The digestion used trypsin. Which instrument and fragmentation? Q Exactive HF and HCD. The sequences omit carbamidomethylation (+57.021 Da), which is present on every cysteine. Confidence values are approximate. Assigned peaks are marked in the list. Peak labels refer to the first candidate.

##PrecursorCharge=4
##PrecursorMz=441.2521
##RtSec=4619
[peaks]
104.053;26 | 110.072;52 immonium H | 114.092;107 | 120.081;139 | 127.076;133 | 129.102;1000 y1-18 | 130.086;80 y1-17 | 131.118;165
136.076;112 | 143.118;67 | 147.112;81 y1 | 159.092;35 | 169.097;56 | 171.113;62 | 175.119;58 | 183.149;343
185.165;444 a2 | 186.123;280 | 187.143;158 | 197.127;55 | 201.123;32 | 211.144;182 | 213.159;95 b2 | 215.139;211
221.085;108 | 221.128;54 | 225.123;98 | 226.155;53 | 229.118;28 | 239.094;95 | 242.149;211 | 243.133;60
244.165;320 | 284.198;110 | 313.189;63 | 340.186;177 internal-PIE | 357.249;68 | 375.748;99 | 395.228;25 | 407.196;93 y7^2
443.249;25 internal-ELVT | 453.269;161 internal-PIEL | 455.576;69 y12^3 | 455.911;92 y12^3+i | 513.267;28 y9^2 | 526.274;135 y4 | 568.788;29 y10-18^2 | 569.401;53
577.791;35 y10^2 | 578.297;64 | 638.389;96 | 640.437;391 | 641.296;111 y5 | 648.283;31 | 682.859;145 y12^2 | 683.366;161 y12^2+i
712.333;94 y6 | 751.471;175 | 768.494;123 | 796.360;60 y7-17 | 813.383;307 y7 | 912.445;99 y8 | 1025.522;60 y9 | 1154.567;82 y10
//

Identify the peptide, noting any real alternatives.
VLGKPIELVTADHQNK (very strong)

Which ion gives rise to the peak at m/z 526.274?
The peak at m/z 526.274 is assigned to y4, which represents the last 4 residues (HQNK), charge 1+.

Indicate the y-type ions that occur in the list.
y1, y4, y5, y6, y7, y8, y9, y10 and y12.

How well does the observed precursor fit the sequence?
The deviation from the calculated m/z of 441.2519 is +0.5 ppm.